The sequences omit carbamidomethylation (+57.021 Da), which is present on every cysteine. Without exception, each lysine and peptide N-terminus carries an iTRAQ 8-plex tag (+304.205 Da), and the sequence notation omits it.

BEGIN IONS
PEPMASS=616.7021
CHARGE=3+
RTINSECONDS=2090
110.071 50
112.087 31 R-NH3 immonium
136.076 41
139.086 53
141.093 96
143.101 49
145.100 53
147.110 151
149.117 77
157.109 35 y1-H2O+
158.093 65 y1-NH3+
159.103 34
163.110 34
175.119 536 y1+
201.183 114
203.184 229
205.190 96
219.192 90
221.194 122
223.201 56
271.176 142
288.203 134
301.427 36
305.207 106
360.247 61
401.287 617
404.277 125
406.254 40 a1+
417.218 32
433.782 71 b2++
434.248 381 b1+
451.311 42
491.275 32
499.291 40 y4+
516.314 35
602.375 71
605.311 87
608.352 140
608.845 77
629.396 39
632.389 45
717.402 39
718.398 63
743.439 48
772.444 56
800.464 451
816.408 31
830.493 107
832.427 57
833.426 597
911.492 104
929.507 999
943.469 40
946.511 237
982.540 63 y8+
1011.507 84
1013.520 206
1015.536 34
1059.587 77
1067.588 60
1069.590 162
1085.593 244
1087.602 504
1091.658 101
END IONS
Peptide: EKPWLSVQPR
Confidence in the match: 0.50
Close rivals: another sequence or form (prob. 0.50)

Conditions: Sampled organism(s): Penaeus vannamei. Sample details: material: hepatopancreas; treatment: white spot syndrome virus infection; time: 12 h post infection. Protease: trypsin. These spectra were measured on Q Exactive HF.